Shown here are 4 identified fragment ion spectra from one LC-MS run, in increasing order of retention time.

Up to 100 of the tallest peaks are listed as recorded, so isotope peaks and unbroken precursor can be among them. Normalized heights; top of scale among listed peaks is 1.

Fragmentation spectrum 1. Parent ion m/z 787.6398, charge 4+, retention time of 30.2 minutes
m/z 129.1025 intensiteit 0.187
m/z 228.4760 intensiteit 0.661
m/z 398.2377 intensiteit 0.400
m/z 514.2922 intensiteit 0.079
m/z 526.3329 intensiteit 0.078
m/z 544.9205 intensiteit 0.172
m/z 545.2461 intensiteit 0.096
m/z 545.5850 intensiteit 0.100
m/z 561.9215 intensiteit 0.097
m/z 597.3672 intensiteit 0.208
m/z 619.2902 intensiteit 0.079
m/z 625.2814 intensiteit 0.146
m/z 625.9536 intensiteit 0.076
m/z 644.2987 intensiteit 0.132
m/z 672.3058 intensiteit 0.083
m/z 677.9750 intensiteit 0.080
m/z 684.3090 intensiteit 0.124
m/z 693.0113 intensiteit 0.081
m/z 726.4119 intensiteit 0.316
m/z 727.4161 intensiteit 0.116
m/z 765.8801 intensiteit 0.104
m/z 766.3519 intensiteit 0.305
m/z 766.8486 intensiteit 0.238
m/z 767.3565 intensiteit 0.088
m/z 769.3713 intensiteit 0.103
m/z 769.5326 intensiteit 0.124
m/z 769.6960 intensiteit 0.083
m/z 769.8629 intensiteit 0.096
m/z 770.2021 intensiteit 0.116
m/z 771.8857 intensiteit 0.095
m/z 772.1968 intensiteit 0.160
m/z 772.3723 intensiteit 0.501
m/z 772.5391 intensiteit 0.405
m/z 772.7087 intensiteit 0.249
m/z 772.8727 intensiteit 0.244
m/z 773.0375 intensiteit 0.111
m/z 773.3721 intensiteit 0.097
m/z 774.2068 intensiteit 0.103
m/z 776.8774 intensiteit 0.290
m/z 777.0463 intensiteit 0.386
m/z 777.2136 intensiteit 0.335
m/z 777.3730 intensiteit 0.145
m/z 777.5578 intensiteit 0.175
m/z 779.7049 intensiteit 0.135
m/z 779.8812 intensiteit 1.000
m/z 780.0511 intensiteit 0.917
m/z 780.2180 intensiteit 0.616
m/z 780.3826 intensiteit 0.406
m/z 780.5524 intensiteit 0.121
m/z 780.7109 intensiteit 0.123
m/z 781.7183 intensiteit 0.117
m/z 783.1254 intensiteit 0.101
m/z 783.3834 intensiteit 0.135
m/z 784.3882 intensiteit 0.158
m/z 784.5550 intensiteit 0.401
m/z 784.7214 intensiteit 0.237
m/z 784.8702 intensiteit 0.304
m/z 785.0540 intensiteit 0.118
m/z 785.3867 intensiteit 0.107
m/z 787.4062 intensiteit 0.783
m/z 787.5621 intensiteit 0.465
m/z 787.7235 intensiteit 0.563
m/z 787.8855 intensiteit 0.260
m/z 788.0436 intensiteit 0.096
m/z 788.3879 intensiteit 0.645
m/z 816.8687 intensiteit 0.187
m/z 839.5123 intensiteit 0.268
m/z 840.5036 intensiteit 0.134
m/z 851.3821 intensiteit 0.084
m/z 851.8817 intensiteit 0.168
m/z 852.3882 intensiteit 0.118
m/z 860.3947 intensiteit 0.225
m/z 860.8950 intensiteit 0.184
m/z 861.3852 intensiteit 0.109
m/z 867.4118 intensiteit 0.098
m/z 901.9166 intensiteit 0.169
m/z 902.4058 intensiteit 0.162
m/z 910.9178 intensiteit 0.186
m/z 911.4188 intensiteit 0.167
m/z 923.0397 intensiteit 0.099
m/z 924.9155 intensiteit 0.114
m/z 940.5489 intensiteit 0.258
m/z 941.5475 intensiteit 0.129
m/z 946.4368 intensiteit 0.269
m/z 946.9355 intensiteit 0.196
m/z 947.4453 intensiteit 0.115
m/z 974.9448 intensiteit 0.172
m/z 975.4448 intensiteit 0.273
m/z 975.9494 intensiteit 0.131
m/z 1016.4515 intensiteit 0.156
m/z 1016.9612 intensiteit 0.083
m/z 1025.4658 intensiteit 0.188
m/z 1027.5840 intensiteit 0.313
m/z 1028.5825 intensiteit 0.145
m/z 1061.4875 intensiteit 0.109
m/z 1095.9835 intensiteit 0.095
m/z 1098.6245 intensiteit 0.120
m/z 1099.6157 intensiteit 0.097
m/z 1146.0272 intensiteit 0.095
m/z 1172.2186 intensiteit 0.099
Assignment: QDRNQRPSSM(ox)VSETSTAGTASTLEAKPGPK
Match probability: 99%
Precursor error: +1.2 ppm | Stretches of unproven order: Q1-E13, P27-K30
Annotated peaks: 398.2377 -> y4, 726.4119 -> y7, 1027.5840 -> y10, 766.3519 -> b13++, 975.4448 -> b18++ iso1, 946.4368 -> b17++, 839.5123 -> y8, 940.5489 -> y9, 766.8486 -> b13++ iso1, 860.3947 -> b15++, 597.3672 -> y6, 946.9355 -> b17++ iso1, 1025.4658 -> b19++, 129.1025 -> y1-H2O, 816.8687 -> b14++, 910.9178 -> b16++, 860.8950 -> b15++ iso1, 544.9205 -> b14+++, 974.9448 -> b18++, 901.9166 -> b16-H2O++, 851.8817 -> b15-NH3++, 911.4188 -> b16++ iso1, 902.4058 -> b16-NH3++, 1016.4515 -> b19-H2O++, 625.2814 -> b5-NH3, 1028.5825 -> y10 iso1, 783.3834 -> prec-NH3++++, 975.9494 -> b18++ iso2, 941.5475 -> y9 iso1, 1098.6245 -> y11, 852.3882 -> b15-NH3++ iso1, 727.4161 -> y7 iso1, 947.4453 -> b17++ iso2, 783.1254 -> prec-H2O++++, 1095.9835 -> b21-NH3++, 1146.0272 -> b22-H2O++, 767.3565 -> b13++ iso2, 851.3821 -> b15-H2O++, 1016.9612 -> b19-H2O++ iso1, 514.2922 -> y10++, 526.3329 -> y5

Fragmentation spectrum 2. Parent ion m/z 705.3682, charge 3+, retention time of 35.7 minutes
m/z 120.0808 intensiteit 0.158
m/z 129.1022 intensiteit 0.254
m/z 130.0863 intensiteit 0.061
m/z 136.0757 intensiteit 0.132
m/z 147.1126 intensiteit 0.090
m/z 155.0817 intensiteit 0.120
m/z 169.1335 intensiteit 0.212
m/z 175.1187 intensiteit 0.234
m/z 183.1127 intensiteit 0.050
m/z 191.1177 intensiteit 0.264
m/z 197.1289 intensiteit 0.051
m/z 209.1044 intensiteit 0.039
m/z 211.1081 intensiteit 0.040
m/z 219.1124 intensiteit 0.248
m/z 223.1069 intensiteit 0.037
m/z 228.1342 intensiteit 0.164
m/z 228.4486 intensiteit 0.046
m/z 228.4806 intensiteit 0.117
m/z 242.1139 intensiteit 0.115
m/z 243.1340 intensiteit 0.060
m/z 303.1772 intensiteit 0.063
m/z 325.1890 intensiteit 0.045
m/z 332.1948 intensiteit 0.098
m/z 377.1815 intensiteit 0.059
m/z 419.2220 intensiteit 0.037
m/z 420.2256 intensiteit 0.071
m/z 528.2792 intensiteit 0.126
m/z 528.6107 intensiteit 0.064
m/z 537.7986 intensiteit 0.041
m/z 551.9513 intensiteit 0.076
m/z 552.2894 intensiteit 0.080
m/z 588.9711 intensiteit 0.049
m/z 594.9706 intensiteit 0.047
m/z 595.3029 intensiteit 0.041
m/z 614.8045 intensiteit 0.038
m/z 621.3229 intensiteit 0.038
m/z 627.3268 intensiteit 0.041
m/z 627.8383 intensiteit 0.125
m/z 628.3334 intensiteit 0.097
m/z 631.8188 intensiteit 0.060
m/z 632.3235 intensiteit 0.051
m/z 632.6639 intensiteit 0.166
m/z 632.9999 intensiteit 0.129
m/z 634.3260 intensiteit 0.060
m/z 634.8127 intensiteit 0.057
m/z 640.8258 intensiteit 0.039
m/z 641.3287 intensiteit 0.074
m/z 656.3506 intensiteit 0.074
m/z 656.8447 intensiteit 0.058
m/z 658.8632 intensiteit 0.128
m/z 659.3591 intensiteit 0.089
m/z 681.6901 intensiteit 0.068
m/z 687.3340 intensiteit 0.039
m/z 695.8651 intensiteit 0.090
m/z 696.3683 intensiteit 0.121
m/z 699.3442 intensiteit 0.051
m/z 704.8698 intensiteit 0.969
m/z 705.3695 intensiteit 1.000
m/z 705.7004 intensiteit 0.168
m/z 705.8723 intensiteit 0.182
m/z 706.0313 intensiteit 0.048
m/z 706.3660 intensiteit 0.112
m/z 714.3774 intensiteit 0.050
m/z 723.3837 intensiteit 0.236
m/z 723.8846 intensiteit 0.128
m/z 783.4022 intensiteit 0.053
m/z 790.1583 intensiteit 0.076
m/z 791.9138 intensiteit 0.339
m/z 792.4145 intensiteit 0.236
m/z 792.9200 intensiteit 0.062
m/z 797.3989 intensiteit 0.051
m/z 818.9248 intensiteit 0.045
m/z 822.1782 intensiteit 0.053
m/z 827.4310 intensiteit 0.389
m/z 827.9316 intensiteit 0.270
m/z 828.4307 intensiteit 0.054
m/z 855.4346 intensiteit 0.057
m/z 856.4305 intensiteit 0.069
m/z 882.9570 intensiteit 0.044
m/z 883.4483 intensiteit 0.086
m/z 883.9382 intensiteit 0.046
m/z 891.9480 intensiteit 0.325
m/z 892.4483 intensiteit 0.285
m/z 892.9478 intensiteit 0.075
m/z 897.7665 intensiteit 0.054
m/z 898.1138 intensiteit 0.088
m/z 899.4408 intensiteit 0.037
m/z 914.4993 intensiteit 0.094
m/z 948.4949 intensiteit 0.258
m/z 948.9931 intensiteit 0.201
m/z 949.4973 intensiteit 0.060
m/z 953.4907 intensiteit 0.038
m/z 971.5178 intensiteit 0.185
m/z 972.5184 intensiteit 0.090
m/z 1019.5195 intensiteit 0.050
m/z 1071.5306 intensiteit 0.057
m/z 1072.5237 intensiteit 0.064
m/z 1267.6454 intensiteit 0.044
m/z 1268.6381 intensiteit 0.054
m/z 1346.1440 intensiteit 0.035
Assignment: AFLEAHELEQHRVIHER
Match probability: 99%
Precursor error: +0.5 ppm | Stretches of unproven order: L8-E9, Q10-E16
Annotated peaks: 705.3695 -> prec+++, 827.4310 -> y13++, 791.9138 -> y12++, 891.9480 -> y14++, 892.4483 -> y14++ iso1, 827.9316 -> y13++ iso1, 191.1177 -> a2, 948.4949 -> y15++, 219.1124 -> b2, 723.3837 -> y11++, 792.4145 -> y12++ iso1, 175.1187 -> y1, 948.9931 -> y15++ iso1, 705.7004 -> prec+++ iso1, 632.6639 -> y15+++, 120.0808 -> imm. F, 632.9999 -> y15+++ iso1, 723.8846 -> y11++ iso1, 658.8632 -> y10++, 706.3660 -> prec+++ iso3, 332.1948 -> b3, 659.3591 -> y10++ iso1, 892.9478 -> y14++ iso2, 681.6901 -> y16+++, 792.9200 -> y12++ iso2, 949.4973 -> y15++ iso2, 828.4307 -> y13++ iso2, 783.4022 -> y12-NH3++, 714.3774 -> y11-H2O++, 706.0313 -> prec+++ iso2, 594.9706 -> y14+++, 818.9248 -> y13-NH3++, 537.7986 -> y8++, 595.3029 -> y14+++ iso1

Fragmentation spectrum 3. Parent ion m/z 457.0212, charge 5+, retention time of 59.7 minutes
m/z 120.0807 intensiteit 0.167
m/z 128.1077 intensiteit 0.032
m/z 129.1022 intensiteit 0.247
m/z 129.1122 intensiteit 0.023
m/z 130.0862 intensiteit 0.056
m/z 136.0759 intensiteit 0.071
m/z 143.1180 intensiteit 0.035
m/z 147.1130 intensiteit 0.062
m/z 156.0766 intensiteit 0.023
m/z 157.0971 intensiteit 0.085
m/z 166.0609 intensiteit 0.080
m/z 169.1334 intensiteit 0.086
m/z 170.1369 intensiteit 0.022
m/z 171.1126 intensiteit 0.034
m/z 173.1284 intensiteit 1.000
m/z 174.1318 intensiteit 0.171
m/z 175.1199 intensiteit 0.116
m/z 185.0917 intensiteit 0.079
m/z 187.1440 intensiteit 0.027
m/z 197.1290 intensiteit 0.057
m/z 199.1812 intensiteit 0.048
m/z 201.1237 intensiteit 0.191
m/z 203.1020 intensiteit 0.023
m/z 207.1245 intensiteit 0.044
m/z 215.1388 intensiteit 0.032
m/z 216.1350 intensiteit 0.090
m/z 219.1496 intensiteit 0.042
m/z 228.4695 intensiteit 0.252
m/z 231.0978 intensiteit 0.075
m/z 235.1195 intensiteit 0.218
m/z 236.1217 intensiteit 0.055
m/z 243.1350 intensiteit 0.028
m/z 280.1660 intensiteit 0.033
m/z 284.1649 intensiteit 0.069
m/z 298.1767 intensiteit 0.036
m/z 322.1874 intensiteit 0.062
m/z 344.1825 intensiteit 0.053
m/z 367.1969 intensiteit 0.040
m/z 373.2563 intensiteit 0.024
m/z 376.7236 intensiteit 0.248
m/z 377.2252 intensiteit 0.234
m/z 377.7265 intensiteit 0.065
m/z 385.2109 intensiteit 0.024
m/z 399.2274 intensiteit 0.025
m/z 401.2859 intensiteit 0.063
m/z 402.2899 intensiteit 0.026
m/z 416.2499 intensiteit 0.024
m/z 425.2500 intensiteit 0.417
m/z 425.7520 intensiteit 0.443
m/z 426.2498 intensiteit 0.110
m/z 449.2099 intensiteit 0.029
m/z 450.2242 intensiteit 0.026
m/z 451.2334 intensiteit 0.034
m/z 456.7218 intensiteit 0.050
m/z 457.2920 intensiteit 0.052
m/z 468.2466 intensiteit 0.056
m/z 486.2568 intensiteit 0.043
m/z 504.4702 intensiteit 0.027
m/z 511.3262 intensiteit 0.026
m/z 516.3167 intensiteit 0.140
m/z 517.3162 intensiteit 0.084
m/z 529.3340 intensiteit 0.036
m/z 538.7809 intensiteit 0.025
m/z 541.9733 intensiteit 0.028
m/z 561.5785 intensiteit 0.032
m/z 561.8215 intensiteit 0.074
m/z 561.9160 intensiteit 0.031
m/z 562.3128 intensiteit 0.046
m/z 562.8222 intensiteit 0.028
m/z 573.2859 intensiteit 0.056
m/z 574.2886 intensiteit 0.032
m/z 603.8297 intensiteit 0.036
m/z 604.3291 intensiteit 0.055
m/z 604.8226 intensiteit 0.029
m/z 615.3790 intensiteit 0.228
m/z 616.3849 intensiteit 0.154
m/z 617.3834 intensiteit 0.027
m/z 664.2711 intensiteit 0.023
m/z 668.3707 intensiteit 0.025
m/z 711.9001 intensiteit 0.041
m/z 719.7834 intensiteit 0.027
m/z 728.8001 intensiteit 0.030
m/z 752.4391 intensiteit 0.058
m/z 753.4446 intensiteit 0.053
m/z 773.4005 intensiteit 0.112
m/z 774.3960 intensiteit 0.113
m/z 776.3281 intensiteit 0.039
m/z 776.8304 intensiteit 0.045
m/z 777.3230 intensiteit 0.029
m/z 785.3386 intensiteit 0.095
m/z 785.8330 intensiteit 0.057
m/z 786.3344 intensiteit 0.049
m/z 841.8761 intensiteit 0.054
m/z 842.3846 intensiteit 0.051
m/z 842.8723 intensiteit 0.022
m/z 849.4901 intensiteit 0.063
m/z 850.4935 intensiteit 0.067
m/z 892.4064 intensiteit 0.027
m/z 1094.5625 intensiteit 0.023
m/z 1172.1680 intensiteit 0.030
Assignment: SPVTTLLECM(ox)HKLGNSCEFR
Match probability: 90%
Precursor error: -0.2 ppm | Stretches of unproven order: S1-P2, E8-C17
Annotated peaks: 120.0807 -> imm. F, 175.1199 -> y1, 785.3386 -> y13++, 157.0971 -> a2, 185.0917 -> b2, 284.1649 -> b3, 322.1874 -> y2, 468.2466 -> b5-H2O, 841.8761 -> y14++, 842.3846 -> y14++ iso1, 776.8304 -> y13-NH3++, 486.2568 -> b5, 367.1969 -> b4-H2O, 776.3281 -> y13-H2O++, 451.2334 -> y3, 561.5785 -> y14+++, 561.9160 -> y14+++ iso1, 385.2109 -> b4, 129.1122 -> imm. R

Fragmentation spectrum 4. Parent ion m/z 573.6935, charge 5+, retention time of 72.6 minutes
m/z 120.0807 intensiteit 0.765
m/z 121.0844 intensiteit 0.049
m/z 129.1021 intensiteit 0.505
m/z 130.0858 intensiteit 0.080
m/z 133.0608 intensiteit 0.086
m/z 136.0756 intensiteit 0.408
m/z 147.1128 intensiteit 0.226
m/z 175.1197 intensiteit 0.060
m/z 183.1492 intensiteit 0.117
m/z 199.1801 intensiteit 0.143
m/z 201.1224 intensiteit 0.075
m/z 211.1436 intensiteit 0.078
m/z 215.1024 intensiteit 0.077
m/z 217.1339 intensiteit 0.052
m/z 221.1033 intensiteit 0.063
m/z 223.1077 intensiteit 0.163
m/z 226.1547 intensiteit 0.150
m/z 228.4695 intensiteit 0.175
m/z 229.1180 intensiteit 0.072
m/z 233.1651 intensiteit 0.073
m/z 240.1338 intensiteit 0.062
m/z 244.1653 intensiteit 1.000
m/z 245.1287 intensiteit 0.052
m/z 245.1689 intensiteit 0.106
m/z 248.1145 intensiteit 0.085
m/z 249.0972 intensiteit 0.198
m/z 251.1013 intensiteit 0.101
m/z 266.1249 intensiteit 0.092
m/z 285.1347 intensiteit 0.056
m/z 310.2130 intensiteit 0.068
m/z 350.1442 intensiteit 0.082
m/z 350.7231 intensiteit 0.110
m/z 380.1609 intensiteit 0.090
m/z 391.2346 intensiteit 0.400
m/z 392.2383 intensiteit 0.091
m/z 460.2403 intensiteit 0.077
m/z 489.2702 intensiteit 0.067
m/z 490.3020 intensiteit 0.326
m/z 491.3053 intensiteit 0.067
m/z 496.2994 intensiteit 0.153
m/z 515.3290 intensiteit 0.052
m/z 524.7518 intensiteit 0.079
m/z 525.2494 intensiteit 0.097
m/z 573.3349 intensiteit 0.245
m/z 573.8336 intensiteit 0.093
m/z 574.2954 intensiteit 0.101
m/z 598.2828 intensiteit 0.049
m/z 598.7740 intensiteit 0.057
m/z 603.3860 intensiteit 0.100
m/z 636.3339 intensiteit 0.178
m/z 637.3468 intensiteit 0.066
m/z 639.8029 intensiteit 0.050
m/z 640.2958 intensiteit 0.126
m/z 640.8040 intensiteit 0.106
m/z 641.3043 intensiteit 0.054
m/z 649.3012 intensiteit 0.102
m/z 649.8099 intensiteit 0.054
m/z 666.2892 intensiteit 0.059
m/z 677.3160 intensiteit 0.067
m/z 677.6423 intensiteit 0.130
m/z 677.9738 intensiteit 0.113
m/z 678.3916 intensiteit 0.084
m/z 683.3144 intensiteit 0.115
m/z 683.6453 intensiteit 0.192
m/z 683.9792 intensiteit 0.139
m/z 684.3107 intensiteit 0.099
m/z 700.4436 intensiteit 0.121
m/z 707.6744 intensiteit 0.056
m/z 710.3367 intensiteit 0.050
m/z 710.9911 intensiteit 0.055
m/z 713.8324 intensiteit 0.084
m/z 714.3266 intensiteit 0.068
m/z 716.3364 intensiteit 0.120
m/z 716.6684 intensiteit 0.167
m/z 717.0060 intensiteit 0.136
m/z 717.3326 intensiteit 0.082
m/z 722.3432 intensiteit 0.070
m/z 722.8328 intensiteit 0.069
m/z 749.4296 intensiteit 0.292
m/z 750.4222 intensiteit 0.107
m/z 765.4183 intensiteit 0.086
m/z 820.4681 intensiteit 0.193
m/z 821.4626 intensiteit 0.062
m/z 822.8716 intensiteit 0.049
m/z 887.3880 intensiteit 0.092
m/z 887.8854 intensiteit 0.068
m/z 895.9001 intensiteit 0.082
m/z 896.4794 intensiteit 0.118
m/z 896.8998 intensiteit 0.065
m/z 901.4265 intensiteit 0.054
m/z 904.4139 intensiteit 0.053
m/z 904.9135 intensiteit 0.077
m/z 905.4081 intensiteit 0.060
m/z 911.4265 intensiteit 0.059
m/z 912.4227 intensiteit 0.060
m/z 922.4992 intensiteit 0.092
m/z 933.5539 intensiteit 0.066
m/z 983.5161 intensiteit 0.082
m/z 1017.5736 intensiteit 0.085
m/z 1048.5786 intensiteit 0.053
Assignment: QHTTTNVFHFTFMSEKEVPLVFPK
Match probability: 90%
Precursor error: -2.0 ppm | Stretches of unproven order: Q1-H2, V7-E15, K16-V18
Annotated peaks: 244.1653 -> y2, 120.0807 -> imm. F, 129.1021 -> y1-H2O, 391.2346 -> y3, 490.3020 -> y4, 147.1128 -> y1, 249.0972 -> b2-NH3, 226.1547 -> y2-H2O, 700.4436 -> y6, 183.1492 -> internal PL-CO, 683.3144 -> b6, 350.7231 -> y6++, 245.1689 -> y2 iso1, 649.3012 -> b11-NH3++, 603.3860 -> y5, 525.2494 -> b9-H2O++ iso1, 266.1249 -> b2, 392.2383 -> y3 iso1, 380.1609 -> internal TFM, 248.1145 -> b2-H2O, 895.9001 -> b15-H2O++, 350.1442 -> b3-NH3, 130.0858 -> y1-NH3, 524.7518 -> b9-H2O++, 211.1436 -> internal PL, 904.9135 -> b15++, 201.1224 -> internal EV-CO, 229.1180 -> internal EV, 722.3432 -> b18+++, 722.8328 -> b12-NH3++, 310.2130 -> internal VPL, 491.3053 -> y4 iso1, 905.4081 -> b15++ iso1, 912.4227 -> b8-NH3, 666.2892 -> b6-NH3, 598.7740 -> b10-NH3++, 285.1347 -> b5++, 217.1339 -> internal FP-CO, 245.1287 -> internal FP, 121.0844 -> imm. F iso1, 598.2828 -> b10-H2O++

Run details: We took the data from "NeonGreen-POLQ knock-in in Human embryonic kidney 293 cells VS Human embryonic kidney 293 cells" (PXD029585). Sample from Homo sapiens. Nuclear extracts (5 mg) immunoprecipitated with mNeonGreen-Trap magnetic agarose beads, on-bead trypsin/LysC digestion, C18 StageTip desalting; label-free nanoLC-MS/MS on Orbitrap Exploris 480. Conditions of this sample: strain: HEK-293T; material: nuclear extract; extract: mNeonGreen-Trap immunoprecipitation. Cleavage enzyme: trypsin. The spectra come from Orbitrap Exploris 480, and fragmentation was by HCD.